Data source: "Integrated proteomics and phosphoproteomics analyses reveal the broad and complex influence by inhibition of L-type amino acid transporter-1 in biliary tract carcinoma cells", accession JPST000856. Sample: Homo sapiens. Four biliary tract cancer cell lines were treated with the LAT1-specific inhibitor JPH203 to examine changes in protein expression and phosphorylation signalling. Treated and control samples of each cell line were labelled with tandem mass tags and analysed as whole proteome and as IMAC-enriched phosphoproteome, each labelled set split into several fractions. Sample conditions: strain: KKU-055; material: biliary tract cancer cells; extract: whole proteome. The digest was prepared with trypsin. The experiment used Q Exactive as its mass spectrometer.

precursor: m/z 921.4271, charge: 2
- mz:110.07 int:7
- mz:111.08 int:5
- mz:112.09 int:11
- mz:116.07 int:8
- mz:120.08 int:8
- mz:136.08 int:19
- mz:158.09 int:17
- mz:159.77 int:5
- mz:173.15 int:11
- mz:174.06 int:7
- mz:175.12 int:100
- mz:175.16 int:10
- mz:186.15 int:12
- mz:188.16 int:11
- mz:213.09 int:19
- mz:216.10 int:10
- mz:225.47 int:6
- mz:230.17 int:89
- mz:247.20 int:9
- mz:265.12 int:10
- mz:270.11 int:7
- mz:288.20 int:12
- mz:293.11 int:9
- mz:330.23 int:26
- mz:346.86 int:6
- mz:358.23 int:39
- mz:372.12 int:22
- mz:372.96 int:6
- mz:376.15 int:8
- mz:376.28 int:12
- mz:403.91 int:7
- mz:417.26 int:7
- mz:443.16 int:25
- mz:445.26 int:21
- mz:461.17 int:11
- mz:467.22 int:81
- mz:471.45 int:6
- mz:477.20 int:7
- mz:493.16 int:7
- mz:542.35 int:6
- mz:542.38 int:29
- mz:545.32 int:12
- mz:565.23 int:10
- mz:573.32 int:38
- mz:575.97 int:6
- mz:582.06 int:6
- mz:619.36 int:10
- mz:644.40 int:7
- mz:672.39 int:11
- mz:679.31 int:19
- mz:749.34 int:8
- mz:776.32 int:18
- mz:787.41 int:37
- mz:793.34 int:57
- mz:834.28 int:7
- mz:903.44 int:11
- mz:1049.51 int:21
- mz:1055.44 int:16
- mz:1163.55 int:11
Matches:
1. (tmt)-QSQVDFDNPDYER (99%)
Modifications: a TMT 6/10/11-plex tag on the N-terminus
Chemical formula: C76[13C]4H117N20[15N]O29
Calculated monoisotopic mass: 1840.8431 Da
Cleavages seen: 9 of 12
Neutral mass: 1840.840 Da
Order taken from the database: F6-D7, P9-D10, Y11-E12
Fragment annotation: immonium R-NH3 112.09, immonium F 120.08, immonium Y 136.08, y1-NH3 158.09, y1 175.12, internal PD 213.09, internal SQ 216.10, cleaved tag 230.17, internal YE-CO 265.12, internal YE 293.11, a1 330.23, b1 358.23, internal PDY 376.15, a2 417.26, b2 445.26, y3 467.22, internal VDFD 477.20, a3 545.32, y4-NH3 565.23, b3 573.32, b4 672.39, y5 679.31, y6-NH3 776.32, b5 787.41, y6 793.34, b7 1049.51, y8 1055.44, b8 1163.55